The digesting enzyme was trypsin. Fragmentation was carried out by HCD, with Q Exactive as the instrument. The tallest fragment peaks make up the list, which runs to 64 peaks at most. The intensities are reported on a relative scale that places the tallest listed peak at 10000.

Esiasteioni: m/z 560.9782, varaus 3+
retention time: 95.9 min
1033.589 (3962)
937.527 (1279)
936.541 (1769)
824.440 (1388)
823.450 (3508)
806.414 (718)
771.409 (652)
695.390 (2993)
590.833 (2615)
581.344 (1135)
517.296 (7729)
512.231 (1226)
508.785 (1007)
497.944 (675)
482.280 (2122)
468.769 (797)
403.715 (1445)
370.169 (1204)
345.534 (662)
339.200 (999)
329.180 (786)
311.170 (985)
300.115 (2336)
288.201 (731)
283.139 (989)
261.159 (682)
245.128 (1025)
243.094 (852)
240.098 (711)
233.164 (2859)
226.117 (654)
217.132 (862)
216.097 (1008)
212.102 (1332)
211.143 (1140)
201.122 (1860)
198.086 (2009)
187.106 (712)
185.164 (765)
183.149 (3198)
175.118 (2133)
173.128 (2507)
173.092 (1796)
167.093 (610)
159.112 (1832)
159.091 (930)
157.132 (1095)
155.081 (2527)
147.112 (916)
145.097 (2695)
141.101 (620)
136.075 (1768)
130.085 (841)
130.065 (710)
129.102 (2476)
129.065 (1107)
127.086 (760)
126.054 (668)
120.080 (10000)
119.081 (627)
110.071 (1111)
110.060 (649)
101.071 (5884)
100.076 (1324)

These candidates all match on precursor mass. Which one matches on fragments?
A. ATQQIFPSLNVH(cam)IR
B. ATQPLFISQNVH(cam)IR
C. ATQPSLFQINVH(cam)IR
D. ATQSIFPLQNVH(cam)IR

The answer is ATQSIFPLQNVH(cam)IR, option D.

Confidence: highly likely, 90%
Peak annotations: 175.12 -> y(1)+, 288.20 -> y(2)+, 482.28 -> y(3)+, 581.34 -> y(4)+, 695.39 -> y(5)+, 823.45 -> y(6)+, 936.54 -> y(7)+, 468.77 -> y(7)++, 1033.59 -> y(8)+, 517.30 -> y(8)++, 590.83 -> y(9)++, 173.09 -> b(2)+, 806.41 -> y(6)-NH3+, 403.72 -> y(6)-NH3++, 508.79 -> y(8)-NH3++, 155.08 -> b(2)-H2O+, 283.14 -> b(3)-H2O+, 370.17 -> b(4)-H2O+, 145.10 -> a(2)+, 173.13 -> internal SI-CO, 183.15 -> internal PL-CO, 198.09 -> internal QS-H2O, 201.12 -> internal SI, 211.14 -> internal PL, 216.10 -> internal QS, 217.13 -> internal FP-CO, 233.16 -> internal IF-CO, 245.13 -> internal FP, 261.16 -> internal IF, 311.17 -> internal QSI-H2O, 329.18 -> internal QSI, 339.20 -> internal PLQ, 101.07 -> imm Q, 110.07 -> imm H, 120.08 -> imm F